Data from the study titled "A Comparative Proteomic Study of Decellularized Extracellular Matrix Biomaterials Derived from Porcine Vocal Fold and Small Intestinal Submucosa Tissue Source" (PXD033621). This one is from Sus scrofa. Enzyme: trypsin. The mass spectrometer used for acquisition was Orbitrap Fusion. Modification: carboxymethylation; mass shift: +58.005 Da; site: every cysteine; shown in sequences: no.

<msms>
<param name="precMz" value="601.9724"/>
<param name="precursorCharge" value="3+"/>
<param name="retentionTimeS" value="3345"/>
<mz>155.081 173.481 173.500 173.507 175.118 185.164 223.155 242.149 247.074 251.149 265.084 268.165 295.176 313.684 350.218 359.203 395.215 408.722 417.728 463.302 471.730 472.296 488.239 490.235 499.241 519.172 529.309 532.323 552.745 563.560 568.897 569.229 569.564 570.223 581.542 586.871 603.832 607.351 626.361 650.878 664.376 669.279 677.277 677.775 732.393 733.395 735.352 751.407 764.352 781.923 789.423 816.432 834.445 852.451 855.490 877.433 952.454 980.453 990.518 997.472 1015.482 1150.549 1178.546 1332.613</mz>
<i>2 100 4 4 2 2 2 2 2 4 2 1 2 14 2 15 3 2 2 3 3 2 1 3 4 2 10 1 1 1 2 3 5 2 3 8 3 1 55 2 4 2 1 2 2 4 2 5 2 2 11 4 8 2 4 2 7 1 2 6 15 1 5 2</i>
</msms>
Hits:
#1 HIVLSGGSTM[+31.9898]YPGLPSR, high
Elemental formula: C78H126N22O25S
Explained intensity: 52%
Bond coverage: 13 of 16
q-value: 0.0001
Measured neutral mass: 1802.895 Da
Order not fixed by the main ion series: H1-I2, S5-G6, P15-S16
Matched peaks:
* 175.118 = y1
* 359.203 = y3
* 529.309 = y5
* 626.361 = y6
* 313.684 = y6++
* 789.423 = y7
* 395.215 = y7++
* 952.454 = y8
* 251.149 = b2
* 350.218 = b3
* 463.302 = b4
* 607.351 = b6
* 664.376 = b7
* 751.407 = b8
* 852.451 = b9
* 1015.482 = b10
* 1178.546 = b11
* 1332.613 = b13
* 532.323 = b5-H2O
* 295.176 = b6-H2O++
* 733.395 = b8-H2O
* 834.445 = b9-H2O
* 417.728 = b9-H2O++
* 997.472 = b10-H2O
* 499.241 = b10-H2O++
* 223.155 = a2
* 1150.549 = a11
* 155.081 = internal PG
* 247.074 = internal TM[+31.9898]-H2O
* 265.084 = internal TM[+31.9898]
* 268.165 = internal PGL